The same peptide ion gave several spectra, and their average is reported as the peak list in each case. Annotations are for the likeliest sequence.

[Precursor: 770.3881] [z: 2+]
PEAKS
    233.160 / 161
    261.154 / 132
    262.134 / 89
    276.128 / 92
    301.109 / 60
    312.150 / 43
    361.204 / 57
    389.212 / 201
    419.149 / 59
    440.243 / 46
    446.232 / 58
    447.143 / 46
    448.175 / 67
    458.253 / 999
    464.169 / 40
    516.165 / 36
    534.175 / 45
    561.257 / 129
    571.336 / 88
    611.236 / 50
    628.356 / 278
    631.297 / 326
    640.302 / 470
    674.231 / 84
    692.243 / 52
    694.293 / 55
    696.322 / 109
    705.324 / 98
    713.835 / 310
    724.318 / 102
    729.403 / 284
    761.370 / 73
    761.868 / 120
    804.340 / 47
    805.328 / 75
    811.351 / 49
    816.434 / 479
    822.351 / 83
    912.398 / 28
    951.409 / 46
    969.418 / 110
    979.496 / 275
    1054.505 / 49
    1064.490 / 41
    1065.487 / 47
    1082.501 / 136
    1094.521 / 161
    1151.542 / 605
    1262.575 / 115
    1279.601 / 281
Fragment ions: 262.134 -> y2; 361.204 -> y3; 458.253 -> y4; 571.336 -> y5; 628.356 -> y6; 729.403 -> y7; 816.434 -> y8; 979.496 -> y9; 1094.521 -> y10; 1151.542 -> y11; 1279.601 -> y12; 640.302 -> y12++; 713.835 -> y13++; 261.154 -> b2; 389.212 -> b3; 446.232 -> b4; 561.257 -> b5; 724.318 -> b6; 811.351 -> b7; 912.398 -> b8; 969.418 -> b9; 1082.501 -> b10; 440.243 -> y4-H2O; 1262.575 -> y12-NH3; 631.297 -> y12-H2O++; 705.324 -> y13-NH3++; 951.409 -> b9-H2O; 1064.490 -> b10-H2O; 233.160 -> a2; 696.322 -> a6; 1054.505 -> a10; 761.370 -> prec-H2O++; 761.868 -> prec-NH3++; 276.128 -> internal FQ; 301.109 -> internal QGD; 312.150 -> internal PVD; 448.175 -> internal FQGD; 464.169 -> internal QGDY; 1065.487 -> b10-H2O iso1
Ranking:
- IFQGDYSTGLPVDK: very high
Formula: C70H106N16O23
Matched intensity: 92%
Backbone bonds with an ion: 12 of 13
Order not fixed by the main ion series: D13-K14

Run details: Organism(s): Zea mays. For these spectra the fragmentation method was CID.